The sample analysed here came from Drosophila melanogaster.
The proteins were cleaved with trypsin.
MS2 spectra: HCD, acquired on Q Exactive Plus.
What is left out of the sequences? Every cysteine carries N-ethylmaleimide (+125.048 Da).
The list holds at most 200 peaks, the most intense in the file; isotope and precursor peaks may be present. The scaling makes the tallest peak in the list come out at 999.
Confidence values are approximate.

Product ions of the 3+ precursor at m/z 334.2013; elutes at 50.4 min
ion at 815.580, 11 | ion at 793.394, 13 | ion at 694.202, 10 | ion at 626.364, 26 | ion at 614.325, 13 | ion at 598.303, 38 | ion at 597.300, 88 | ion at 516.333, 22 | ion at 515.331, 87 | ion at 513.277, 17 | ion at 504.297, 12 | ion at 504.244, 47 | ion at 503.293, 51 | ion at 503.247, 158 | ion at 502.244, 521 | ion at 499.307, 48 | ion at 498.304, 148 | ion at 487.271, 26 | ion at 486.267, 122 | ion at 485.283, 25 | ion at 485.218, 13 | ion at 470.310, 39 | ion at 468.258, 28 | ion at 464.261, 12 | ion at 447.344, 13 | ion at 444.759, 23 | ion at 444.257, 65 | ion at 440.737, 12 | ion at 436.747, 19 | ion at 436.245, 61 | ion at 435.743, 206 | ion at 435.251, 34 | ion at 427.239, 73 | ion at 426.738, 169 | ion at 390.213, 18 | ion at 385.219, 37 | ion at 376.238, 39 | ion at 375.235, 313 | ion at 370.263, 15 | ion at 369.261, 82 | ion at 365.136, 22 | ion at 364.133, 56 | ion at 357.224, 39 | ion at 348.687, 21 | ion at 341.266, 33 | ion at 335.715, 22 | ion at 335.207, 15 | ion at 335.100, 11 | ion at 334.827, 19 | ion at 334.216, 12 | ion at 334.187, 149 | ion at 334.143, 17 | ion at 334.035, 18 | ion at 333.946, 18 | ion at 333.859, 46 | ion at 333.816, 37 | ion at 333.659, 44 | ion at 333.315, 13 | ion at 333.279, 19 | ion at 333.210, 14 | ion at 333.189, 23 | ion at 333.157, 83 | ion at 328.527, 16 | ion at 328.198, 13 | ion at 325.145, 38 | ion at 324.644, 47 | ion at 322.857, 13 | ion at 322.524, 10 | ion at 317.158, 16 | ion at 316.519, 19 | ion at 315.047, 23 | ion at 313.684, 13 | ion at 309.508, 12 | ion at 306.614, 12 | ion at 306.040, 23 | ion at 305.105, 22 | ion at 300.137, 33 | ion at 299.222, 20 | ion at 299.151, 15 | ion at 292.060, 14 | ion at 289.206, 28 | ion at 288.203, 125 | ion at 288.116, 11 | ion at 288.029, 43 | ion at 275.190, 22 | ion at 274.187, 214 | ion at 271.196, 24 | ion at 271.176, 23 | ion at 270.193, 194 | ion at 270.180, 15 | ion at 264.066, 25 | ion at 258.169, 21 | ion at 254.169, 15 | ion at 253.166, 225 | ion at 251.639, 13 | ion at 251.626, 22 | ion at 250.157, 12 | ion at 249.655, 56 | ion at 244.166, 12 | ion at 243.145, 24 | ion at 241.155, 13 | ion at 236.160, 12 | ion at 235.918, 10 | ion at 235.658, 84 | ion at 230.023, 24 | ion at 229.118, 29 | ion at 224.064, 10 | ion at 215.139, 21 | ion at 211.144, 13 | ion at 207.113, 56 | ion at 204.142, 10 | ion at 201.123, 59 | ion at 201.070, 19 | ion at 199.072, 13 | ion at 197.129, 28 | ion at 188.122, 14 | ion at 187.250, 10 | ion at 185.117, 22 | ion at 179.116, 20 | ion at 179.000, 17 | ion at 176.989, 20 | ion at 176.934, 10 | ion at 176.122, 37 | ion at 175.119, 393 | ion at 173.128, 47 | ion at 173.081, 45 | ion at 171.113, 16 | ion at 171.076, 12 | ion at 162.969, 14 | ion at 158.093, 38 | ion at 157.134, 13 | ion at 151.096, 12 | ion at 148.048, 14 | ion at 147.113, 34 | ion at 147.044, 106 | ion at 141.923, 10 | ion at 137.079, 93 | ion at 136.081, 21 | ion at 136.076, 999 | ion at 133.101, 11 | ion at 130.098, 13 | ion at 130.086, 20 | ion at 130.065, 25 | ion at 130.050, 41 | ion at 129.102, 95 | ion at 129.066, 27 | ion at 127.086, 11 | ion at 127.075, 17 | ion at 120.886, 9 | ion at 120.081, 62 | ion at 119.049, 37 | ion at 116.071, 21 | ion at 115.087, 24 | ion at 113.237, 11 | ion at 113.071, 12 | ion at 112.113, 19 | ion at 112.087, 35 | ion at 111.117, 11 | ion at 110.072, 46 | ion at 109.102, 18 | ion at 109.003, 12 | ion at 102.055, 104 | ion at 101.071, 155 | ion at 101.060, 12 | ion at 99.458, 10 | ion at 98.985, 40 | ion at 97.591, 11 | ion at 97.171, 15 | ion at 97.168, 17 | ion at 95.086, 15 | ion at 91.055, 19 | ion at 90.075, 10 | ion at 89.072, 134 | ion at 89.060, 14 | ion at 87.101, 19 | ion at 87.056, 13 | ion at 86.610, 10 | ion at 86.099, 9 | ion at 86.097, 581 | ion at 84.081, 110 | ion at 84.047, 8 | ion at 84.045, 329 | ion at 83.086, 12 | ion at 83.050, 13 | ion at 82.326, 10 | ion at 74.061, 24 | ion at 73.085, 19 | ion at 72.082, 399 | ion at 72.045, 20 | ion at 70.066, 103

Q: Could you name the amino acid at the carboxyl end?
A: It is arginine (R).

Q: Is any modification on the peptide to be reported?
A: The answer is no.

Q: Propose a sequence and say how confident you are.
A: LRVEQSIR
Confidence: 0.99

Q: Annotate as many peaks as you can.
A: 175.119 [y1 +R], 288.203 [y2 +I], 375.235 [y3 +S], 188.122 [y3++], 503.293 [y4 +Q], 444.257 [y7++ +RVE], 270.193 [b2 +LR], 369.261 [b3 +V], 498.304 [b4 +E], 249.655 [b4++], 626.364 [b5 +Q], 313.684 [b5++], 158.093 [y1-NH3], 271.176 [y2-NH3], 357.224 [y3-H2O], 179.116 [y3-H2O++], 485.283 [y4-H2O], 486.267 [y4-NH3], 243.145 [y4-H2O++], 614.325 [y5-H2O], 435.251 [y7-H2O++], 435.743 [y7-NH3++], 253.166 [b2-NH3], 127.086 [b2-NH3++], 348.687 [b6-NH3++], 341.266 [a3], 470.310 [a4], 328.198 [parent-H2O+++], 328.527 [parent-NH3+++], 385.219 [internal RVE], 513.277 [internal RVEQ], 72.082 [Imm-V], 84.045 [Imm-E-H2O], 86.097 [Imm-L/I], 101.071 [Imm-Q], 102.055 [Imm-E], 112.087 [Imm-R-NH3], 73.085 [Imm-V 13C], 176.122 [y1 13C], 250.157 [b4++ 13C], 254.169 [b2-NH3 13C], 271.196 [b2 13C], 289.206 [y2 13C], 370.263 [b3 13C], 376.238 [y3 13C], 436.245 [y7-NH3++ 13C], 436.747 [y7-NH3++ 13C2], 444.759 [y7++ 13C], 487.271 [y4-NH3 13C], 499.307 [b4 13C], 504.297 [y4 13C]

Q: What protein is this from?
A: Uncharacterized protein, isoform C (CG31367, A0A0B4KFB8), residues 891 to 898 (shared; other genes: 2).